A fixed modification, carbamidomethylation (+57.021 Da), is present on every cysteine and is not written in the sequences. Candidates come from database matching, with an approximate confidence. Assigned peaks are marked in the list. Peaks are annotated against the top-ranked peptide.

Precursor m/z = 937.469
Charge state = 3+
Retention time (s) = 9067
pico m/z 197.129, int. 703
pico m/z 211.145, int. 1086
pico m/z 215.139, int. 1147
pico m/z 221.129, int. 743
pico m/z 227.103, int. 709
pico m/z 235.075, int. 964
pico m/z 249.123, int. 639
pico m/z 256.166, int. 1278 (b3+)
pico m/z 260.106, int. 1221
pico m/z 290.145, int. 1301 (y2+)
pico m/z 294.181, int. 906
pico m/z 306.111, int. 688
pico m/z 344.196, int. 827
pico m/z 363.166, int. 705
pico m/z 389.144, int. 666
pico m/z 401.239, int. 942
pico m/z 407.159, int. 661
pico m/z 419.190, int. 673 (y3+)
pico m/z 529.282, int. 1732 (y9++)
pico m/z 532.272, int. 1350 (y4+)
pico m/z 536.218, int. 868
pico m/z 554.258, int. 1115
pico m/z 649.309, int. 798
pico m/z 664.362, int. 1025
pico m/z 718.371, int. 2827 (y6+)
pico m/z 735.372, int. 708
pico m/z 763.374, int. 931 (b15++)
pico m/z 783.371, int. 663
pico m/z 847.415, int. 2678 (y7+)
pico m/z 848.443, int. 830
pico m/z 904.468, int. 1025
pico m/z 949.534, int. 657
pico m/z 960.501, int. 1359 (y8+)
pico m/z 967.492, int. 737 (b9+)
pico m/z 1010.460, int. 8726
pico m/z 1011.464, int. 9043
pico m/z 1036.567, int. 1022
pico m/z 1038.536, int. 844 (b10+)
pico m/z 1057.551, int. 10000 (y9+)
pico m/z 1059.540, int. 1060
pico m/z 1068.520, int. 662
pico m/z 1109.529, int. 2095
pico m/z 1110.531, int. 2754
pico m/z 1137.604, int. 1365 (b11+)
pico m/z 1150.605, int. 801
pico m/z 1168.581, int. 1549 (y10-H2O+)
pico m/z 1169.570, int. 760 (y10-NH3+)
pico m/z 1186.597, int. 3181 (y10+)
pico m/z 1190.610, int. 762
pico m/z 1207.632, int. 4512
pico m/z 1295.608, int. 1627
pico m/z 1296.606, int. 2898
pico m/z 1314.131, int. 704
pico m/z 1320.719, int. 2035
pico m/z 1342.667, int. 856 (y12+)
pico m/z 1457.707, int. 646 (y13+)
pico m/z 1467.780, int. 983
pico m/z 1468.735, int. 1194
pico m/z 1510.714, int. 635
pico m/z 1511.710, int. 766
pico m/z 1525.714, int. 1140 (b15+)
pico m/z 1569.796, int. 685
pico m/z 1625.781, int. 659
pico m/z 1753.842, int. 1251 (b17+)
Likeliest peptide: AIAFADQLHAVDTDGVEPLESVLEDR
Posterior probability: 99%
PTMs: none
Elemental formula: C122H192N32O44
Monoisotopic mass: 2809.3770 Da
Matched intensity: 36%
Bond coverage: 15 of 25
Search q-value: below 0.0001
Precursor neutral mass: 2809.385 Da
Order not fixed by the main ion series: A1-A3, F4-H9, D12-T13, S21-V22, D25-R26

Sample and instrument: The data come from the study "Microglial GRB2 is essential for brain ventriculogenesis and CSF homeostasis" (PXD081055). The sample originates from Mus musculus. Sample conditions: material: whole brain; genotype: wild type (Grb2 fl/fl control). The sample was digested using trypsin. Spectra from Q Exactive Plus, fragmentation method HCD.